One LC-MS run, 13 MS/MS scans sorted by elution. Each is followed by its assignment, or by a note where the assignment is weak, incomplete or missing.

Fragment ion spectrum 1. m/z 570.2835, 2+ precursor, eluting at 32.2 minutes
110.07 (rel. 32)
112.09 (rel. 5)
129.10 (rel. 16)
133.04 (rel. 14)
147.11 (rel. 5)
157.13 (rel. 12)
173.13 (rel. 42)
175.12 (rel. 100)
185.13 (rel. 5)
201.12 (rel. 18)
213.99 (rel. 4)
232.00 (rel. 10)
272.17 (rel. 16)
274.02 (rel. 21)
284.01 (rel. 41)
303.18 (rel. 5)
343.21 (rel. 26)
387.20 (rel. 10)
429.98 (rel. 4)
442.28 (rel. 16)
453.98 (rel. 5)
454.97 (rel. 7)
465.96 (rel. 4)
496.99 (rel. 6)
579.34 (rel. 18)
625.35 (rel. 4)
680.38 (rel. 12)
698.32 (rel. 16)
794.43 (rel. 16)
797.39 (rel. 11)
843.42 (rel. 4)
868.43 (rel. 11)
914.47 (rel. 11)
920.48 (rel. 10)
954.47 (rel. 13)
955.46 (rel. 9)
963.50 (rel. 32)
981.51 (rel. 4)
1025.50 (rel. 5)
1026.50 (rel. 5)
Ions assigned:
175.12 → y1
272.17 → y2
343.21 → y3
442.28 → y4
579.34 → y5
680.38 → y6
794.43 → y7
1025.50 → y9
185.13 → b2
157.13 → a2
110.07 → imm(H)
112.09 → imm(R-NH3)
133.04 → imm(C(cam))
1026.50 → y9 M+1
Peptide call: IAC[Carbamidomethyl]NTHVAPR with an M+1 precursor - 85%; or none of these - 15%
Bond coverage: 9 of 9; Protein match: TBCC domain-containing protein 1 (TBCCD1, Q9NVR7); Position in protein: 296-305; Species: Homo sapiens; Precursor neutral mass: 1138.552 Da (M+1 peak); Order not fixed by the main ion series: none

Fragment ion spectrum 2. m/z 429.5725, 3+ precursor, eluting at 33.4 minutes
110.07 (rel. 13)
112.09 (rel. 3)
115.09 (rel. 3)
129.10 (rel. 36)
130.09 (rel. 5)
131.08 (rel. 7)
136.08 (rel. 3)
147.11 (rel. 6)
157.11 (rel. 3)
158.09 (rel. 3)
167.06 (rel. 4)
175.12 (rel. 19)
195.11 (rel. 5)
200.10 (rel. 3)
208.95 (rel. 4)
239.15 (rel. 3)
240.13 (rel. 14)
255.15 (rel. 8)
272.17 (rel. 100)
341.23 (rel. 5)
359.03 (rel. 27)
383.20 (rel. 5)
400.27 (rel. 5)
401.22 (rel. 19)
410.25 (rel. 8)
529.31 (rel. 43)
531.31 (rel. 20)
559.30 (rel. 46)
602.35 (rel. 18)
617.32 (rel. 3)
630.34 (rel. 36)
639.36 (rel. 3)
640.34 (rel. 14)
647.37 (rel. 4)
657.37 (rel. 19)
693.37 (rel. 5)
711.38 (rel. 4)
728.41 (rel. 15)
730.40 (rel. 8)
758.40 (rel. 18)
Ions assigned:
175.12 → y1
272.17 → y2
401.22 → y3
529.31 → y4
657.37 → y5
728.41 → y6
341.23 → b3
559.30 → b5
630.34 → b6
758.40 → b7
157.11 → y1-H2O
158.09 → y1-NH3
255.15 → y2-NH3
383.20 → y3-H2O
639.36 → y5-H2O
640.34 → y5-NH3
711.38 → y6-NH3
410.25 → b4-H2O
531.31 → a5
602.35 → a6
730.40 → a7
200.10 → int. AQ
112.09 → imm(R-NH3)
Peptide call: RLASMAQKEPR - 99%
Bond coverage: 7 of 10; Protein match: Threonine--tRNA ligase, mitochondrial (TARS2, Q9BW92); Position in protein: 49-59; Species: Homo sapiens; Precursor neutral mass: 1285.696 Da; Order not fixed by the main ion series: R1-A3, S4-M5

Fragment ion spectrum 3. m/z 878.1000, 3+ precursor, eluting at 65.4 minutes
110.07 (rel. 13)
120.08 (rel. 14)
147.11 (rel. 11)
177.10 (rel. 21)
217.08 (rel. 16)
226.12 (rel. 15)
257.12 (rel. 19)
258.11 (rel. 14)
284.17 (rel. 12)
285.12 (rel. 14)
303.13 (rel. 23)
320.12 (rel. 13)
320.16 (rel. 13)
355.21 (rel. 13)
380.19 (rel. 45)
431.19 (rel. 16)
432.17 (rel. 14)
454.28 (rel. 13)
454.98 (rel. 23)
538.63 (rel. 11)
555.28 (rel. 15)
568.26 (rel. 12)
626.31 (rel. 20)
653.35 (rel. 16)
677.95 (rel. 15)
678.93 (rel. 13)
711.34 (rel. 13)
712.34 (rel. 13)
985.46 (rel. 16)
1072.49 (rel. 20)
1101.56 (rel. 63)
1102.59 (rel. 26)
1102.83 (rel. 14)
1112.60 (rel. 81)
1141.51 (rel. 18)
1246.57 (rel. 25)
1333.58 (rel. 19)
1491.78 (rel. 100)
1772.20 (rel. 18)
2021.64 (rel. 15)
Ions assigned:
147.11 → y1
284.17 → y2
355.21 → y3
454.28 → y4
1112.60 → y10
1491.78 → y14
1101.56 → y21++
303.13 → b3
431.19 → b4
1141.51 → b11
285.12 → b3-H2O
226.12 → int. QP
257.12 → int. QQ
258.11 → int. Q[Deamidated]Q
380.19 → int. PPGQ
110.07 → imm(H)
120.08 → imm(F)
Peptide call: SSQQPSTPQ[Deamidated]QAPPGQPQQGTFVAHK - 50%; or SSQQPSTPQQ[Deamidated]APPGQPQQGTFVAHK - 40%
Same sequence; the site is what is uncertain.
Protein match: Zinc finger CCCH domain-containing protein 18 (ZC3H18, Q86VM9); Position in protein: 790-814; Species: Homo sapiens; Precursor neutral mass: 2631.278 Da
Likely interfering peptide: GFDTSSSSSNSAASSSFK (2+, m/z 877.38): b3 320.12, y5 555.28, y10 985.46, y11 1072.49, y13 1246.57

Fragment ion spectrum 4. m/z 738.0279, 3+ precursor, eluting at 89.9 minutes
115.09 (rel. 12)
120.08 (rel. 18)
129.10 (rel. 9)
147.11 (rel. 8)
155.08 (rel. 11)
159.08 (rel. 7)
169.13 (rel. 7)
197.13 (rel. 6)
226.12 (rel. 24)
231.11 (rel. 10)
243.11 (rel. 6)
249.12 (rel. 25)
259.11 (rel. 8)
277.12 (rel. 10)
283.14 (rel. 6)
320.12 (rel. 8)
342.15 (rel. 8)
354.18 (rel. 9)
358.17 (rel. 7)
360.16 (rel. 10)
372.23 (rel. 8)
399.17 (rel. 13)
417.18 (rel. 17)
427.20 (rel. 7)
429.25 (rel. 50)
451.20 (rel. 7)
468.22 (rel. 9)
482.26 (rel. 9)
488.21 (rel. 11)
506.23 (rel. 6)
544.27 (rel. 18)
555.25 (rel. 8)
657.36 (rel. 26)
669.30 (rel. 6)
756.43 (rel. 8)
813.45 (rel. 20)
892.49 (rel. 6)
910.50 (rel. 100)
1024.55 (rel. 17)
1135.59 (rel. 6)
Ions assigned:
147.11 → y1
372.23 → y3
429.25 → y4
544.27 → y5
657.36 → y6
756.43 → y7
813.45 → y8
910.50 → y9
1024.55 → y10
277.12 → b2
506.23 → b5
129.10 → y1-H2O
892.49 → y9-H2O
1135.59 → y11-NH3
259.11 → b2-H2O
360.16 → b3-H2O
417.18 → b4-H2O
488.21 → b5-H2O
249.12 → a2
155.08 → int. GP
159.08 → int. TG
226.12 → int. PQ
243.11 → int. QN
283.14 → int. GPQ
354.18 → int. PQQ
358.17 → int. TGAQ
468.22 → int. PQQN
482.26 → int. PGVLD
120.08 → imm(F)
Peptide call: EFTGAQSGGPQQNPGVLDGPQK - 99%
Bond coverage: 11 of 21; Protein match: B-cell CLL/lymphoma 9 protein (BCL9, O00512); Position in protein: 379-400; Species: Homo sapiens; Precursor neutral mass: 2211.062 Da; Order not fixed by the main ion series: E1-F2, T3-A5, Q6-Q12, P20-Q21

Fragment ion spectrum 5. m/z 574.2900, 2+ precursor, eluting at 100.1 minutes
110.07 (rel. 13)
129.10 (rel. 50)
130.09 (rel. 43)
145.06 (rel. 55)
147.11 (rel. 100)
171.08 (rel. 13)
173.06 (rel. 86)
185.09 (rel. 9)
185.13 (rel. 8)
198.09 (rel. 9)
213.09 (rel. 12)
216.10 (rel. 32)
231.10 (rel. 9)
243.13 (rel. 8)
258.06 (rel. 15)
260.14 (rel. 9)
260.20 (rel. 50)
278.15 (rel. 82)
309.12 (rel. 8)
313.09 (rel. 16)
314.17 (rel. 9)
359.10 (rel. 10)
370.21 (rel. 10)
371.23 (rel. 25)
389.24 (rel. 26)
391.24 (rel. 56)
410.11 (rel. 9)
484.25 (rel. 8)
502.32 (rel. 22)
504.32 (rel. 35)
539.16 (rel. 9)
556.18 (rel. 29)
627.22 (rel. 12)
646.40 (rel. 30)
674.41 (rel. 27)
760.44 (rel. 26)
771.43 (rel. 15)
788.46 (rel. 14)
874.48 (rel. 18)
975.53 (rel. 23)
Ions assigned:
147.11 → y1
278.15 → y2
391.24 → y3
504.32 → y4
646.40 → y6
760.44 → y7
874.48 → y8
975.53 → y9
173.06 → b1
129.10 → y1-H2O
130.09 → y1-NH3
260.14 → y2-H2O
145.06 → a1
185.13 → int. AI
198.09 → int. TN-H2O
216.10 → int. TN
370.21 → int. NAAI
Peptide call: [Carbamyl]-ETNNAAIIMK - 90%
Bond coverage: 8 of 9; Protein match: Glia maturation factor beta (GMFB, P60983); Position in protein: 26-35; Species: Homo sapiens; Precursor neutral mass: 1146.565 Da; Order not fixed by the main ion series: none

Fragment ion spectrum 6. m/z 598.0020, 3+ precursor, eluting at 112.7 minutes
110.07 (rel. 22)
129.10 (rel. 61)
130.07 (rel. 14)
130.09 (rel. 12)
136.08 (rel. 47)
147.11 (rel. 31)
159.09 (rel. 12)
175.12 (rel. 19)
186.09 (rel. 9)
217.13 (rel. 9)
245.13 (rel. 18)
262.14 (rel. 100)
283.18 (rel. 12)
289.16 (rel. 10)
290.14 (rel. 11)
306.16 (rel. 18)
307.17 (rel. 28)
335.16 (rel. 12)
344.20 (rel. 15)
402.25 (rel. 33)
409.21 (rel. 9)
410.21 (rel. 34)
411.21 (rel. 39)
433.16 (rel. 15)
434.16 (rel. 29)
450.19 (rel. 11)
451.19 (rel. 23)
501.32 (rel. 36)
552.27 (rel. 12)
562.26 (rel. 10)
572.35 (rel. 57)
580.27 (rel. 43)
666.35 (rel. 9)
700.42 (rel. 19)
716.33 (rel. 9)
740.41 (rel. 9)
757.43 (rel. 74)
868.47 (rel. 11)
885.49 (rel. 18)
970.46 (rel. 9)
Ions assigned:
175.12 → y1
289.16 → y2
402.25 → y3
501.32 → y4
572.35 → y5
700.42 → y6
757.43 → y7
885.49 → y8
740.41 → y7-NH3
868.47 → y8-NH3
283.18 → b2-NH3
344.20 → int. PFV
136.08 → imm(Y)
Peptide call: [Carbamyl]-KKPFVYTQGQAVLNR - 98%
Bond coverage: 8 of 14; Protein match: Aminopeptidase B (RNPEP, Q9H4A4); Position in protein: 162-176; Species: Homo sapiens; Precursor neutral mass: 1790.984 Da; Order not fixed by the main ion series: K1-T7

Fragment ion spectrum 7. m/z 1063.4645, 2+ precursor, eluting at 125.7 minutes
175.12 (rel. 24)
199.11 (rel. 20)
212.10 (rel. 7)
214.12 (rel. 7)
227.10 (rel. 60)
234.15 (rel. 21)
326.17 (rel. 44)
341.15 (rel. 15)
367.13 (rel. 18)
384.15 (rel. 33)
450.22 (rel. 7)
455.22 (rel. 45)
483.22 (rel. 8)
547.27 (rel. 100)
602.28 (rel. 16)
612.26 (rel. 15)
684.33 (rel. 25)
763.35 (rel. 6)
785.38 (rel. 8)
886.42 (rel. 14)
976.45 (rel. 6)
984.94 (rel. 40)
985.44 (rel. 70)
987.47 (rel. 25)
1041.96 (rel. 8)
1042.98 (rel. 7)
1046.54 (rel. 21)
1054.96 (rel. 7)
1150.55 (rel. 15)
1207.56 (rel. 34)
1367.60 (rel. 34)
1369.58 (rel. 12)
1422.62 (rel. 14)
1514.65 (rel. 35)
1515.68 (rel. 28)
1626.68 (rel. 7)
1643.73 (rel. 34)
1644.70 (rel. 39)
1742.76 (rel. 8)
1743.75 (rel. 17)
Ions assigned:
234.15 → y2
450.22 → y4
547.27 → y5
684.33 → y6
785.38 → y7
886.42 → y8
987.47 → y9
1150.55 → y10
1207.56 → y11
1367.60 → y12
1514.65 → y13
1643.73 → y14
1742.76 → y15
984.94 → y17++
384.15 → b3
483.22 → b4
612.26 → b5
1626.68 → y14-NH3
367.13 → b3-NH3
1054.96 → precursor-NH3++
199.11 → int. PE-CO
227.10 → int. PE
326.17 → int. PEV
455.22 → int. PEVE
602.28 → int. PEVEF
985.44 → y17++ M+1
Peptide call: [Carbamyl]-NPEVEFC[Carbamidomethyl]GYTTTHPSESK - 99%
Bond coverage: 14 of 17; Protein match: DNA-directed RNA polymerases I and III subunit RPAC2 (POLR1D, P0DPB6); Position in protein: 62-79; Species: Homo sapiens; Precursor neutral mass: 2124.914 Da; Order not fixed by the main ion series: P2-E3, S15-E16, S17-K18

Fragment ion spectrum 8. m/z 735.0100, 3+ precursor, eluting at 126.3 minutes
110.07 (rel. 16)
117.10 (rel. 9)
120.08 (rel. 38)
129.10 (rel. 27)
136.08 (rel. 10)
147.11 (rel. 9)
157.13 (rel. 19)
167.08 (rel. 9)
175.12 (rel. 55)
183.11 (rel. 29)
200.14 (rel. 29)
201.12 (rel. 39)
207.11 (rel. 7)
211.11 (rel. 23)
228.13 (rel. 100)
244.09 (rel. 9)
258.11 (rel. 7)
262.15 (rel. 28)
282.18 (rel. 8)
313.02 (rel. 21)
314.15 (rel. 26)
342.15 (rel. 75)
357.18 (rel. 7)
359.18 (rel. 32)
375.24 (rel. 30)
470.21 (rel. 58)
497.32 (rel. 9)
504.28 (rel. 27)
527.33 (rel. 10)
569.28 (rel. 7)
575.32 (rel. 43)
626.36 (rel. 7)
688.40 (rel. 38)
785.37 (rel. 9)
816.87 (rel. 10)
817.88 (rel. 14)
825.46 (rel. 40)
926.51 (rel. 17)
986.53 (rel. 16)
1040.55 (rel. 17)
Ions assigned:
175.12 → y1
262.15 → y2
375.24 → y3
504.28 → y4
575.32 → y5
688.40 → y6
825.46 → y7
926.51 → y8
1040.55 → y9
359.18 → b3
342.15 → b3-NH3
470.21 → b4-NH3
569.28 → b5-NH3
183.11 → int. IS-H2O
200.14 → int. VQ-CO
201.12 → int. IS
228.13 → int. VQ
110.07 → imm(H)
Peptide call: QMVQVSDQ[Deamidated]DMNTHLAEISR - 50%; or QMVQ[Deamidated]VSDQDMNTHLAEISR - 40%
Same sequence; the site is what is uncertain.
Protein match: Plexin-B2 (PLXNB2, O15031); Position in protein: 1761-1779; Species: Homo sapiens; Precursor neutral mass: 2202.008 Da

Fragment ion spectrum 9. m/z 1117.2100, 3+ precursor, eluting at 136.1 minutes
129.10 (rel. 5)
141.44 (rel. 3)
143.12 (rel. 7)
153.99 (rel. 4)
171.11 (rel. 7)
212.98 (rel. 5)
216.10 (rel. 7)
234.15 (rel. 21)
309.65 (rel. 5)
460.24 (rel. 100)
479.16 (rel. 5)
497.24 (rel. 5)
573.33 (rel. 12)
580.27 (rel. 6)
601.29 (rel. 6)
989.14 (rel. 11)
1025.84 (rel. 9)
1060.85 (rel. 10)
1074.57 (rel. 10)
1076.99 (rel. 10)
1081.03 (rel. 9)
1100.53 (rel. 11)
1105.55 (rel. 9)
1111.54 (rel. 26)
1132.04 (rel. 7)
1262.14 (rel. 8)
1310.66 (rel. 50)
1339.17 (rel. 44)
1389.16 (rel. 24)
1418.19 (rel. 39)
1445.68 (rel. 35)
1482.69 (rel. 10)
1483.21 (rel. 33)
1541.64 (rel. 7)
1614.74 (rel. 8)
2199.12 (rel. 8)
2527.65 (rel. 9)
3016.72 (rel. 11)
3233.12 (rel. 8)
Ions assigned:
234.15 → y2
460.24 → y4
573.33 → y5
1262.14 → y24++
1310.66 → y25++
1339.17 → y26++
1418.19 → y28++
171.11 → b2
1389.16 → b28++
1445.68 → b29++
129.10 → y1-H2O
497.24 → b5-H2O
143.12 → a2
1111.54 → precursor-NH3+++
216.10 → int. SQ
Peptide call: GLSQEGTGPPTSAGEGHSRTEDAAQELLLPESK - 90%
Bond coverage: 8 of 32; Protein match: E3 ubiquitin-protein ligase RNF213 (RNF213, Q63HN8); Position in protein: 215-247; Species: Homo sapiens; Precursor neutral mass: 3348.608 Da; Order not fixed by the main ion series: G1-L2, S3-E5, G6-T7, P10-L28, P30-E31, S32-K33

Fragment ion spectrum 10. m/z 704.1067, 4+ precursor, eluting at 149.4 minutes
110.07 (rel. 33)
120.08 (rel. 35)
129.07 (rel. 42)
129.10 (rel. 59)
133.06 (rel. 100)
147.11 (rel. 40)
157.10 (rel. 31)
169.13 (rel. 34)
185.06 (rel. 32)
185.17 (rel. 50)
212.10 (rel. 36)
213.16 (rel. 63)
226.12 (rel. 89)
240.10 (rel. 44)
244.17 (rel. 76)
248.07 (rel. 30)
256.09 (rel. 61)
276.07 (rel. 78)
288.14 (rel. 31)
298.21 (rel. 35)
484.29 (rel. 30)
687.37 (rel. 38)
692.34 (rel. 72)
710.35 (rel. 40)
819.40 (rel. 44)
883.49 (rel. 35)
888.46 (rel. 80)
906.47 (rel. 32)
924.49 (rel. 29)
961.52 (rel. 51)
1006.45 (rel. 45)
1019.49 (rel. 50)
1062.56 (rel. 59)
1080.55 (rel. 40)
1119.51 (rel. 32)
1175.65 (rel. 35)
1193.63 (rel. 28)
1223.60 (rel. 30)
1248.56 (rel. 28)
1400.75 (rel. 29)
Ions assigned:
147.11 → y1
244.17 → y2
961.52 → y8
1062.56 → y9
1175.65 → y10
1400.75 → y12
710.35 → b6
906.47 → b8
129.10 → y1-H2O
240.10 → b2-H2O
692.34 → b6-H2O
888.46 → b8-H2O
1019.49 → b9-H2O
110.07 → imm(H)
Peptide call: EQTLHTPVMM[Oxidation]QTPQLTSTIMREPK - 80%; or EQTLHTPVM[Oxidation]MQTPQLTSTIMREPK - 10%
Same sequence; the site is what is uncertain.
Protein match: Cohesin subunit SA-2 (STAG2, Q8N3U4); Position in protein: 1107-1130; Species: Homo sapiens; Precursor neutral mass: 2812.398 Da

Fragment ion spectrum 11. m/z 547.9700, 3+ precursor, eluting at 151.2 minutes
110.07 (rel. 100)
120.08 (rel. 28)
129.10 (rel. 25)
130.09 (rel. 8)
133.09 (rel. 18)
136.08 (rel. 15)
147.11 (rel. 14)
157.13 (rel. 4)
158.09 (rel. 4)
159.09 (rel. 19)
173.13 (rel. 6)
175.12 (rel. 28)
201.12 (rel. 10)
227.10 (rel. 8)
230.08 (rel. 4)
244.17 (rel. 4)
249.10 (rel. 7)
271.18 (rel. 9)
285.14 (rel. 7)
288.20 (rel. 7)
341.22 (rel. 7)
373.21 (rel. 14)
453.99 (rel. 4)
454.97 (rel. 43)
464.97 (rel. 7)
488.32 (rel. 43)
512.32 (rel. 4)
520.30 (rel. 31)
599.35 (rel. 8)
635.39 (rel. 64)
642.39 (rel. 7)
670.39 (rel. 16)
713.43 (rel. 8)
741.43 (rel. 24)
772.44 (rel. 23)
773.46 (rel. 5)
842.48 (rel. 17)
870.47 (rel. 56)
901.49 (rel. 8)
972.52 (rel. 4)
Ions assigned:
175.12 → y1
288.20 → y2
488.32 → y4
635.39 → y5
772.44 → y6
901.49 → y7
972.52 → y8
512.32 → b4
599.35 → b5
670.39 → b6
741.43 → b7
870.47 → b8
158.09 → y1-NH3
271.18 → y2-NH3
642.39 → a6
713.43 → a7
842.48 → a8
173.13 → int. LS-CO
201.12 → int. LS
285.14 → int. HF
110.07 → imm(H)
120.08 → imm(F)
Peptide call: REILSAAEHFSIIR - 90%
Bond coverage: 9 of 13; Protein match: RNA-binding protein MEX3D (MEX3D, Q86XN8); Position in protein: 238-251; Species: Homo sapiens; Precursor neutral mass: 1640.888 Da; Order not fixed by the main ion series: R1-L4, S11-I12

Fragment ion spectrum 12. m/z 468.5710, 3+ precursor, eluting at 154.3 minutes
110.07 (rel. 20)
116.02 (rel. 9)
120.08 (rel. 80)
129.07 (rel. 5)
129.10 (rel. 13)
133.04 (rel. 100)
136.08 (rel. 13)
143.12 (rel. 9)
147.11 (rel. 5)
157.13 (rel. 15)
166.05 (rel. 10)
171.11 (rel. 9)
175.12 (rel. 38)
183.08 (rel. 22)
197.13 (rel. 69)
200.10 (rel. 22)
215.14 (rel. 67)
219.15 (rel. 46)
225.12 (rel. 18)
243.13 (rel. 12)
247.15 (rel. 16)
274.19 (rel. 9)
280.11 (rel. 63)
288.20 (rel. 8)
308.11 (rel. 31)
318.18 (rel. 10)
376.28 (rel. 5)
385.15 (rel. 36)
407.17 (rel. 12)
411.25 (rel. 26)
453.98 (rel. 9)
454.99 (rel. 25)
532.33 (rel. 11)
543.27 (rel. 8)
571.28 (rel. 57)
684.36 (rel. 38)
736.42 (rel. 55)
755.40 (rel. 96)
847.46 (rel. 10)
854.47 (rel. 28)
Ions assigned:
175.12 → y1
274.19 → y2
411.25 → y3
571.28 → y4
684.36 → y5
755.40 → y6
854.47 → y7
243.13 → b2
225.12 → b2-H2O
385.15 → b3-H2O
215.14 → a2
143.12 → int. VA-CO
171.11 → int. VA
219.15 → int. FV-CO
247.15 → int. FV
280.11 → int. C[Carbamidomethyl]F-CO
308.11 → int. C[Carbamidomethyl]F
318.18 → int. FVA
407.17 → int. C[Carbamidomethyl]FV
110.07 → imm(H)
120.08 → imm(F)
133.04 → imm(C(cam))
Peptide call: ELC[Carbamidomethyl]FVALC[Carbamidomethyl]HVR - 99%
Bond coverage: 8 of 10; Protein match: AP-4 complex subunit beta-1 (AP4B1, Q9Y6B7); Position in protein: 291-301; Species: Homo sapiens; Precursor neutral mass: 1402.691 Da; Order not fixed by the main ion series: E1-L2, C3-F4

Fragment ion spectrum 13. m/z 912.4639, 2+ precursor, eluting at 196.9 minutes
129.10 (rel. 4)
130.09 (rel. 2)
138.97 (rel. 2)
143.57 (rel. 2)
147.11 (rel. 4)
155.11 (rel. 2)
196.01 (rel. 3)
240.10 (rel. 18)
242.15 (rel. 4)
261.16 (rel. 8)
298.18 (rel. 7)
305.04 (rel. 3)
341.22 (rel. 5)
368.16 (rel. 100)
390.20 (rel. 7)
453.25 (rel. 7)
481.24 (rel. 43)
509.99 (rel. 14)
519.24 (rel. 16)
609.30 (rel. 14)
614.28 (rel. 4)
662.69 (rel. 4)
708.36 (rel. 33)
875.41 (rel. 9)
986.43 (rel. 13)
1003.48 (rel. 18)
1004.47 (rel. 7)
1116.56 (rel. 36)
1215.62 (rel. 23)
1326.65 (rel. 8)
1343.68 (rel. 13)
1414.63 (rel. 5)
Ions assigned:
147.11 → y1
261.16 → y2
390.20 → y3
519.24 → y4
875.41 → y7
1003.48 → y8
1116.56 → y9
1215.62 → y10
1343.68 → y11
240.10 → b2
368.16 → b3
481.24 → b4
609.30 → b5
708.36 → b6
129.10 → y1-H2O
130.09 → y1-NH3
986.43 → y8-NH3
1326.65 → y11-NH3
453.25 → a4
242.15 → int. QL
341.22 → int. LQV
Peptide call: [Gln->pyro-Glu]-QQQLQVLQNEIEENK - 99%
Bond coverage: 11 of 14; Protein match: Centriolin (CNTRL, Q7Z7A1); Position in protein: 1926-1940; Species: Homo sapiens; Precursor neutral mass: 1822.913 Da; Order not fixed by the main ion series: Q1-Q2, N9-I11

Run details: Sample source (organism): Homo sapiens. Recorded for this sample: strain: HEK293T; material: cells; method: Q Exactive, data-dependent MS/MS. The proteins were cleaved with trypsin. Ion dissociation was performed by HCD.